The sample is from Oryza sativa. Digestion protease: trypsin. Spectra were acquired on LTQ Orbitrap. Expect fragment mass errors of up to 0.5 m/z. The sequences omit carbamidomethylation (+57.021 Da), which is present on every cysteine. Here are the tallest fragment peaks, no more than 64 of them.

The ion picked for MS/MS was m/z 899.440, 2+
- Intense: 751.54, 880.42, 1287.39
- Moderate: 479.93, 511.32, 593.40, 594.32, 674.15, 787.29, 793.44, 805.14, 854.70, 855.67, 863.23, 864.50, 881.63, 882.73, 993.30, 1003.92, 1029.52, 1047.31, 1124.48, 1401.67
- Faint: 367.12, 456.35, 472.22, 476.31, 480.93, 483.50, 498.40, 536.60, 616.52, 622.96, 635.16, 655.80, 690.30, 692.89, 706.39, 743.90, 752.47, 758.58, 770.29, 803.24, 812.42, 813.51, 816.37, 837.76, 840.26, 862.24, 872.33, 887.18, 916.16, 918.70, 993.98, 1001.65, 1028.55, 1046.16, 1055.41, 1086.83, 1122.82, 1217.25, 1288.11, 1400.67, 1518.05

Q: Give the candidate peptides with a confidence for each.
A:
1. DGPQLYMIEPSGLSYK, 99%

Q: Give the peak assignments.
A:
- b5, 511.32
- b6, 674.15
- y7, 751.54
- y7 iso1, 752.47
- b7-H2O, 787.29
- b7, 805.14
- y8-H2O, 862.24
- y8-NH3, 863.23
- y8, 880.42
- y9, 993.30
- b9-H2O, 1029.52
- b9, 1047.31
- y10, 1124.48
- y11, 1287.39
- y12, 1400.67
- b13, 1401.67